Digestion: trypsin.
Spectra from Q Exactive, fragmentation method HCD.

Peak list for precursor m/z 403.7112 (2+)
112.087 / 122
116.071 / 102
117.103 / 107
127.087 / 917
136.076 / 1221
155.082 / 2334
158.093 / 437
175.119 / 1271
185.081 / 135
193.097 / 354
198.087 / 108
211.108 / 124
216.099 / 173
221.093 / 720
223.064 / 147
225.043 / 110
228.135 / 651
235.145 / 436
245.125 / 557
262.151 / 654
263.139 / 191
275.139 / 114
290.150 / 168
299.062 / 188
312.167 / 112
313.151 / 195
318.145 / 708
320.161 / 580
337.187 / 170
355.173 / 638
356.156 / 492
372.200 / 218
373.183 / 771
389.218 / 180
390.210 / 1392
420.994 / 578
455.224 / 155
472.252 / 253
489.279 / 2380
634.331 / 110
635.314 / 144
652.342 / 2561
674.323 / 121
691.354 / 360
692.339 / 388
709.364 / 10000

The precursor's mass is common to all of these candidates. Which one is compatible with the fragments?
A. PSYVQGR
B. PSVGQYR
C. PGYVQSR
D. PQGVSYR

Answer: C
Matched b and y ions per candidate: 2 for A, 2 for B, 8 for C and 2 for D.

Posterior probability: 0.99
Explained peaks:
112.087	imm(R-NH3)
127.087	a2
136.076	imm(Y)
155.082	b2
158.093	y1-NH3
175.119	y1
193.097	internal GY-CO
198.087	internal QS-H2O
216.099	internal QS
221.093	internal GY
228.135	internal VQ
235.145	internal YV-CO
245.125	y2-NH3
262.151	y2
263.139	internal YV
290.150	a3
318.145	b3
320.161	internal GYV
372.200	y3-H2O
373.183	y3-NH3
390.210	y3
472.252	y4-NH3
489.279	y4
634.331	y5-H2O
635.314	y5-NH3
652.342	y5
691.354	y6-H2O
692.339	y6-NH3
709.364	y6